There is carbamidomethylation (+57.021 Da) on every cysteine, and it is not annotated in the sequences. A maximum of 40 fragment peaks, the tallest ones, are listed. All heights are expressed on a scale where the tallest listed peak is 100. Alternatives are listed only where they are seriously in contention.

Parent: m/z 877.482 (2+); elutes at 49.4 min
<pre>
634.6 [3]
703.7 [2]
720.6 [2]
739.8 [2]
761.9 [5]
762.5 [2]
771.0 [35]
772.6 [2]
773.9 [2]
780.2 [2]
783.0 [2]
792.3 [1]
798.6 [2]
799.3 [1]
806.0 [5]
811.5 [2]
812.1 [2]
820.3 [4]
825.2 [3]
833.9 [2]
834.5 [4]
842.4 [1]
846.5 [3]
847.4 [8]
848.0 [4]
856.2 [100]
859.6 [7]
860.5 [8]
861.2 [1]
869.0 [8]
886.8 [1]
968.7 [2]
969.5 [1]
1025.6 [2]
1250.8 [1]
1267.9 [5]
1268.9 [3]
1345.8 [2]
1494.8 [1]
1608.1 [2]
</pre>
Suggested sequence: [+43.0058]-DVTKPQRPSLNQSIK
Chance of being right: 35%
Runners-up: something unlisted (prob. 65%)
Precursor neutral mass: 1752.949 Da
Peak identities: 634.6 (y11^2) | 869.0 (p-H2O^2) | 1267.9 (y11) | 1268.9 (y11 iso1)

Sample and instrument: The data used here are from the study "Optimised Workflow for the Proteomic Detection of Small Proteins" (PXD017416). The sample was obtained from Bacillus subtilis subsp. subtilis str. 168. Sample details: strain: 168 trp+; material: cells; extract: Lys-C digest; method: LTQ Orbitrap Elite, CID. For these spectra the fragmentation method was CID. MS2 resolution: low (0.5 m/z tolerance).